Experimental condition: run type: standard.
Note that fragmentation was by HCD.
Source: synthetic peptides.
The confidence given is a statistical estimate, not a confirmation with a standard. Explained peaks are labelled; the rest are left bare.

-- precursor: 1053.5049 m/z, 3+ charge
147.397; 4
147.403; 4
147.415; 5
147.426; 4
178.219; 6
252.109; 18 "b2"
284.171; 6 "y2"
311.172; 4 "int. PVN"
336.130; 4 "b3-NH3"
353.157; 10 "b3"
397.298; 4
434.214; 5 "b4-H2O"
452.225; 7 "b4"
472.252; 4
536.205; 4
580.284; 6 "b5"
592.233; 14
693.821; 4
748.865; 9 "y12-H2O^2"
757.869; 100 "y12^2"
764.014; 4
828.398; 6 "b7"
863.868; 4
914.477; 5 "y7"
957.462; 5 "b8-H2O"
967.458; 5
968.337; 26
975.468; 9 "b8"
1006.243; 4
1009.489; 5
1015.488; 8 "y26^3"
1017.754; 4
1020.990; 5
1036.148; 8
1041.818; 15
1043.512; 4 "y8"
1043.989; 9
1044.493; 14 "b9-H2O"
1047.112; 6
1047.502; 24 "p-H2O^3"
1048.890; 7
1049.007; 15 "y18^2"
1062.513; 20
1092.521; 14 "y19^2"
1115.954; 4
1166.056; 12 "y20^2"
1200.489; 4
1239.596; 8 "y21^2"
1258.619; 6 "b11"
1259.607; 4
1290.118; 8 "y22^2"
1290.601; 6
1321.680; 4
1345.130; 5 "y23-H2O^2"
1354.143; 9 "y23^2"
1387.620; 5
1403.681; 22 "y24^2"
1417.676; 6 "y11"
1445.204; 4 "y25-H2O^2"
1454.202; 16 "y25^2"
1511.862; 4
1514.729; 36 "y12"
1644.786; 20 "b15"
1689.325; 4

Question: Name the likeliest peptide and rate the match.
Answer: NHTVQTFFSPVNSGQPPNYEMLKEEHK
Reliability: 99%